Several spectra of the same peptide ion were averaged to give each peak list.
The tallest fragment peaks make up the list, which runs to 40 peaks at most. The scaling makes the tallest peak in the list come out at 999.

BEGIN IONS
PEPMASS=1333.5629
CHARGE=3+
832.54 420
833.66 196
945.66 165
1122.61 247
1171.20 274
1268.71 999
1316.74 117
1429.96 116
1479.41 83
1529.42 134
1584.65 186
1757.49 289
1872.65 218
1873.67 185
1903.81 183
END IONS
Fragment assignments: 832.54 -> y7, 945.66 -> y8, 1316.74 -> y11, 1529.42 -> b11, 1757.49 -> b13, 1872.65 -> b14, 1171.20 -> y20++ or b18++, 1903.81 -> b31-H2O++ or b15-H3PO4, 833.66 -> y7 isotope, 1873.67 -> b14 isotope
Top hit: (me2)-HHQFS(ph)S(ph)DDEEEEVDEPNQDINEELLSLVETQK(me2) (0.50); else (me2)-HHQFSS(ph)DDEEEEVDEPNQDINEELLS(ph)LVETQK(me2) (0.10); else (me2)-HHQFS(ph)SDDEEEEVDEPNQDINEELLS(ph)LVETQK(me2) (0.10); else (me2)-HHQFSS(ph)DDEEEEVDEPNQDINEELLSLVET(ph)QK(me2) (0.05); else other (0.25)
The doubt is over which residue is modified.

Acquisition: The biological material was derived from Arabidopsis thaliana. Note that fragmentation was by CID. Fragment tolerance: 0.5 m/z.